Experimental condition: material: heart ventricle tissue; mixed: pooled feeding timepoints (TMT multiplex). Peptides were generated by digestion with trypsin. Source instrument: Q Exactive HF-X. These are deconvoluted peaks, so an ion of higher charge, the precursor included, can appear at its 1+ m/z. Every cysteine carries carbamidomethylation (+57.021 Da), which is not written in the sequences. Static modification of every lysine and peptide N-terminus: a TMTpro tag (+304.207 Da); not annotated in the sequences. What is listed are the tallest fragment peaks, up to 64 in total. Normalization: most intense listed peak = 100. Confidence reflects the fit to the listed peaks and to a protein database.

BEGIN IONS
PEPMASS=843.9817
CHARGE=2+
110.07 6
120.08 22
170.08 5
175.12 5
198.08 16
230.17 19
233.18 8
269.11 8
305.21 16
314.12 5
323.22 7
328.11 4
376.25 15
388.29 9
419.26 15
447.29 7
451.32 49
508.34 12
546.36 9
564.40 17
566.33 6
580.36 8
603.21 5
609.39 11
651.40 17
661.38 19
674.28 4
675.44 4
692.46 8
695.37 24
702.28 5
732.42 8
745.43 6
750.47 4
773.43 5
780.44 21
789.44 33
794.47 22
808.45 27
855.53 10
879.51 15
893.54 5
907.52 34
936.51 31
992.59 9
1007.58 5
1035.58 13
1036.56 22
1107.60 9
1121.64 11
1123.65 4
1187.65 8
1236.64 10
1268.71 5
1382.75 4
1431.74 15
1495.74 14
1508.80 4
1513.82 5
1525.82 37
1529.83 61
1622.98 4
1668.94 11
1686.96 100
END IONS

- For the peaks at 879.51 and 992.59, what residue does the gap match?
  The match is leucine or isoleucine (L/I): gap 113.08, residue mass 113.08.

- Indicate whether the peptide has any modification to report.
  No, none to report.

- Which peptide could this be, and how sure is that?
  * NFELVEAEK, 0.99

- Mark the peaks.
  451.32 = y1 +K, 580.36 = y2 +E, 651.40 = y3 +A, 780.44 = y4 +E, 879.51 = y5 +V, 992.59 = y6 +L, 1121.64 = y7 +E, 1268.71 = y8 +F, 419.26 = b1 +N, 566.33 = b2 +F, 695.37 = b3 +E, 808.45 = b4 +L, 907.52 = b5 +V, 1036.56 = b6 +E, 1107.60 = b7 +A, 1236.64 = b8 +E, 1686.96 = p, 120.08 = imm F, 305.21 = tag ion

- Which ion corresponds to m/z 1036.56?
  m/z 1036.56: b6, the first 6 residues (NFELVE), charge 1+.

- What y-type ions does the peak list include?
  y1, y2, y3, y4, y5, y6, y7 and y8.

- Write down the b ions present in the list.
  b1, b2, b3, b4, b5, b6, b7 and b8.

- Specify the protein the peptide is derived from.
  Erlin-1 (LOC103052219, A0A9F2R184), residues 196 to 204.